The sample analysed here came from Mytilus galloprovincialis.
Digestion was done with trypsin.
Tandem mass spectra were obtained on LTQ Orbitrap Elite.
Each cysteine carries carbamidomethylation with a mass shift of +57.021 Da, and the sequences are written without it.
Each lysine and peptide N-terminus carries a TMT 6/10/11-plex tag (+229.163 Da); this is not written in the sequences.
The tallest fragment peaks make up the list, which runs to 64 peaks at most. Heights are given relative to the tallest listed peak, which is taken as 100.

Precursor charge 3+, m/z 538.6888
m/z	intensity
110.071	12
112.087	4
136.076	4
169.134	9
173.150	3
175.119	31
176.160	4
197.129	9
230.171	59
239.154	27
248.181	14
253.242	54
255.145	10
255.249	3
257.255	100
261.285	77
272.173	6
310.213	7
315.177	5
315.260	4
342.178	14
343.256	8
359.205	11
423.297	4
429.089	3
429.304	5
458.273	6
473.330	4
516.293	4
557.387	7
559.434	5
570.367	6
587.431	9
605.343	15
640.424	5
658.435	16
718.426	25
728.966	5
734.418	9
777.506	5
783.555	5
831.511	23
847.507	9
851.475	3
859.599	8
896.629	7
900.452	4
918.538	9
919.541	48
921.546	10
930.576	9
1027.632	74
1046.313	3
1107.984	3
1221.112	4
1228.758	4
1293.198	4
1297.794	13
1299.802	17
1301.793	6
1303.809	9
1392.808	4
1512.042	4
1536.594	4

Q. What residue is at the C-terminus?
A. That is arginine (R).

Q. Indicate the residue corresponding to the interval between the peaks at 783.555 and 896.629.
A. They sit 113.074 apart, and that matches leucine or isoleucine (L/I) (residue mass 113.084).

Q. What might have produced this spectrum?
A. KPVILFVPSR
Probability: 95%

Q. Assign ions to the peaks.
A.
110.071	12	?
112.087	4	imm(R-NH3)
136.076	4	?
169.134	9	?
173.150	3	?
175.119	31	y1
176.160	4	?
197.129	9	?
230.171	59	cleaved tag
239.154	27	?
248.181	14	?
253.242	54	?
255.145	10	?
255.249	3	?
257.255	100	?
261.285	77	?
272.173	6	?
310.213	7	PVI internal
315.177	5	?
315.260	4	?
342.178	14	y3-NH3
343.256	8	?
359.205	11	y3
423.297	4	PVIL internal
429.089	3	?
429.304	5	?
458.273	6	y4
473.330	4	?
516.293	4	?
557.387	7	?
559.434	5	a1
570.367	6	PVILF internal
587.431	9	b1
605.343	15	y5
640.424	5	?
658.435	16	?
718.426	25	y6
728.966	5	?
734.418	9	?
777.506	5	?
783.555	5	b3
831.511	23	y7
847.507	9	?
851.475	3	?
859.599	8	?
896.629	7	b4
900.452	4	?
918.538	9	?
919.541	48	?
921.546	10	?
930.576	9	y8
1027.632	74	y9
1046.313	3	?
1107.984	3	?
1221.112	4	?
1228.758	4	?
1293.198	4	?
1297.794	13	?
1299.802	17	?
1301.793	6	?
1303.809	9	?
1392.808	4	?
1512.042	4	?
1536.594	4	?

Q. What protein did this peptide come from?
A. U5 small nuclear ribonucleoprotein 200 kDa helicase (MGAL_10B073814, A0A8B6CVL6), residues 1560 to 1569.

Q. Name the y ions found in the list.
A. y1, y3, y4, y5, y6, y7, y8 and y9.

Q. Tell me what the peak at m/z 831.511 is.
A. The peak at m/z 831.511 is assigned to y7, which represents the last 7 residues (ILFVPSR), charge 1+.

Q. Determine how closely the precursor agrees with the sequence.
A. Computed m/z 538.6884, giving +0.7 ppm error.